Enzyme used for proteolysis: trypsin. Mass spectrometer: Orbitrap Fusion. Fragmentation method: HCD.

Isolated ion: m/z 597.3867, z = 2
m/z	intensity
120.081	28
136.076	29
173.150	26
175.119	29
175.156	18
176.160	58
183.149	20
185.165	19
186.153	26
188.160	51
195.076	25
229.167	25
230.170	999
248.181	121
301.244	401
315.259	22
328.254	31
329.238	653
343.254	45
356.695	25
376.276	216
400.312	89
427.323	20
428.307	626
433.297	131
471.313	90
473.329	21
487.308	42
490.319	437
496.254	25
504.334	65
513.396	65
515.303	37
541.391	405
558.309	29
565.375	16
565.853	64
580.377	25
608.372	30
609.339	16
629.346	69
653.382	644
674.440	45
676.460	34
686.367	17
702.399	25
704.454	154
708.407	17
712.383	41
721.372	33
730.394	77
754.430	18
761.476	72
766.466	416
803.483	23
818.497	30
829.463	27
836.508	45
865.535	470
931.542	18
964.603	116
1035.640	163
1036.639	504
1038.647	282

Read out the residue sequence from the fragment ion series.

Precursor (2+) at m/z 597.3867: neutral mass 1192.759 Da.

y series from the C-terminal end, starting value H2O + H+ (19.018):
y1 376.276: +357.258 = K(+229.16)
y2 433.297: +57.021 = G
y3 490.319: +57.022 = G
y4 653.382: +163.063 = Y
y5 766.466: +113.084 = L/I
y6 865.535: +99.069 = V
Remainder from the last y ion to MH+: 328.23 = V with the terminal +229.16

b series, reading in from the N-terminus, initial value a proton (1.007):
b1 329.238: +328.231 = V with the terminal +229.16
b2 428.307: +99.069 = V
b3 541.391: +113.084 = L/I
b4 704.454: +163.063 = Y
b5 761.476: +57.022 = G
b6 818.497: +57.021 = G
Spacing between the final b ion and MH+ minus water: 357.26 = K(+229.16)

The matched peptide is [+229.1629]-VVIYGGK[+229.1629], calculated mass 1192.759 Da. Telling L from I takes more than these masses.

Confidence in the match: 0.99
Identified fragments: 376.28 y1 +K[+229.1629] | 433.30 y2 +G | 490.32 y3 +G | 653.38 y4 +Y | 766.47 y5 +I | 865.54 y6 +V | 329.24 b1 +[+229.1629]-V | 428.31 b2 +V | 541.39 b3 +I | 704.45 b4 +Y | 761.48 b5 +G | 818.50 b6 +G | 301.24 a1 | 400.31 a2 | 513.40 a3 | 676.46 a4 | 136.08 immonium Y | 230.17 whole tag